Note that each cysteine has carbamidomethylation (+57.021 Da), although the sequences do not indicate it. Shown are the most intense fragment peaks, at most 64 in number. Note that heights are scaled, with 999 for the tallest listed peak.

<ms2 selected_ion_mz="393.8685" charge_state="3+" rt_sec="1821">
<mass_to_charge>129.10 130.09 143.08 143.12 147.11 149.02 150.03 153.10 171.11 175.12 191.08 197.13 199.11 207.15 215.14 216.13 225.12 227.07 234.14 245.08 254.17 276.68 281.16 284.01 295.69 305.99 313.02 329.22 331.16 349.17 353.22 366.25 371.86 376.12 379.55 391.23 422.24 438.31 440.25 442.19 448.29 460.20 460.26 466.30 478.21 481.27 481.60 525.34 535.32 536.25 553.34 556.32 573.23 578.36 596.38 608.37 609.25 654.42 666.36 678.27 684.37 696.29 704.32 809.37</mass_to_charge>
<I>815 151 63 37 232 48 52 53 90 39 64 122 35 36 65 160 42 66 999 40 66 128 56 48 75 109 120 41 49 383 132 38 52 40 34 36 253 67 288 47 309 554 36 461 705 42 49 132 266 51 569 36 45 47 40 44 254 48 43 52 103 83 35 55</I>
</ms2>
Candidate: Q[+0.9840]LKLSMEDSK - 99%
Error: -1.4 ppm
Explained intensity: 65%
Protein: Regulation of nuclear pre-mRNA domain-containing protein 1B (RPRD1B, Q9NQG5)
Position in protein: 124-133
Stretches of unproven order: Q1-K3
Fragment ions: 234.14 = y2, 129.10 = y1-H2O, 478.21 = y4, 553.34 = b5-H2O, 460.20 = y4-H2O, 466.30 = b4-H2O, 349.17 = y3, 609.25 = y5, 147.11 = y1, 216.13 = y2-H2O, 130.09 = y1-NH3, 353.22 = b3-H2O, 684.37 = b6-H2O, 696.29 = y6, 227.07 = internal-ED-H2O, 215.14 = a2, 809.37 = y7, 678.27 = y6-H2O, 331.16 = y3-H2O, 225.12 = b2-H2O, 329.22 = internal-KLS, 376.12 = internal-MED, 245.08 = internal-ED, 460.26 = internal-KLSM

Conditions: The sample was sourced from Homo sapiens. The method of fragmentation was HCD.